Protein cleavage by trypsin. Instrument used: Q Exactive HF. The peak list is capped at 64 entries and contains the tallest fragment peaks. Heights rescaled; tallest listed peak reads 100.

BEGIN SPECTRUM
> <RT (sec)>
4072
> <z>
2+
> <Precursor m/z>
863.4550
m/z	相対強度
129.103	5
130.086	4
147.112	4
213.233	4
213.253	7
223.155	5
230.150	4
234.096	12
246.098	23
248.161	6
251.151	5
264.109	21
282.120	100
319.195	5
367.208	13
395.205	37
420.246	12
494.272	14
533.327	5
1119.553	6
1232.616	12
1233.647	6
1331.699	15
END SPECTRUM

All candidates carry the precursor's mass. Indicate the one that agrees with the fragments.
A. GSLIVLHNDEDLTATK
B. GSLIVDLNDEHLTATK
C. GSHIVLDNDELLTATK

Choice C, GSHIVLDNDELLTATK. b and y ions with a match: 5 for A, 5 for B and 11 for C.

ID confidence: firm, 99%
Annotation: y1-H2O = 129.103; y1-NH3 = 130.086; y1 = 147.112; internal HI-CO = 223.155; y2-H2O = 230.150; y2 = 248.161; internal HI = 251.151; b3-H2O = 264.109; b3 = 282.120; y3 = 319.195; a4 = 367.208; b4 = 395.205; y4 = 420.246; b5 = 494.272; y5 = 533.327; y10 = 1119.553; y11 = 1232.616; y12 = 1331.699